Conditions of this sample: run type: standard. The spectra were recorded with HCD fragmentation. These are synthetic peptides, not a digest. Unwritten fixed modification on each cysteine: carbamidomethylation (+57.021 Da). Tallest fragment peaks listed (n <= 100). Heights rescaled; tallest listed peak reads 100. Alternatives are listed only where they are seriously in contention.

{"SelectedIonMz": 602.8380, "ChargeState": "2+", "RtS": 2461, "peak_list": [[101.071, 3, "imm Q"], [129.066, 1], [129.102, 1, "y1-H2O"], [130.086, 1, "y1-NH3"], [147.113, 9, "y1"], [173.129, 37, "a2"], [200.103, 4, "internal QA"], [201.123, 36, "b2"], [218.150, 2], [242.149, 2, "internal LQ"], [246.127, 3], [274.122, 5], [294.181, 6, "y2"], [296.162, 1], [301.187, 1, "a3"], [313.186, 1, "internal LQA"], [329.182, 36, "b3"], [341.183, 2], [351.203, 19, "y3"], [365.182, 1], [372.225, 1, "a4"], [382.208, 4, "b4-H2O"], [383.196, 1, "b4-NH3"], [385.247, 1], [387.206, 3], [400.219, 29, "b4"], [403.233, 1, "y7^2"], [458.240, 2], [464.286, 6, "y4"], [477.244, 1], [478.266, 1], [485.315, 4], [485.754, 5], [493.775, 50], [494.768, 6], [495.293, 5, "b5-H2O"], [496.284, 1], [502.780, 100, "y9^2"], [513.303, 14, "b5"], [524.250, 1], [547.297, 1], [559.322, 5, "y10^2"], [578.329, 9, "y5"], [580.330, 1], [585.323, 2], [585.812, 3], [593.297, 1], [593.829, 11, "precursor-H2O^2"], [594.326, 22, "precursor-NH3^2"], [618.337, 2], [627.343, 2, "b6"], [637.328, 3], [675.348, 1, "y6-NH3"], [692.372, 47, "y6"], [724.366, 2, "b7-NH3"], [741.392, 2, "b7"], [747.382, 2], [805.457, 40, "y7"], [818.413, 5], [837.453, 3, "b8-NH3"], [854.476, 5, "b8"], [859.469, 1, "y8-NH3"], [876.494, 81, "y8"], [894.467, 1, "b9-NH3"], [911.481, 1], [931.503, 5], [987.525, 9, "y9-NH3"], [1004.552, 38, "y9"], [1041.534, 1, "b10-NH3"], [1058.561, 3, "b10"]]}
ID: SLQALNNLGFK
Match probability: 0.99
Next best: -
Modifications: none; Elemental formula: C54H89N15O16; Calculated monoisotopic mass: 1203.6612 Da; Error: +0.2 ppm; Share of listed intensity explained: 84%; Order not shown by the fragments: none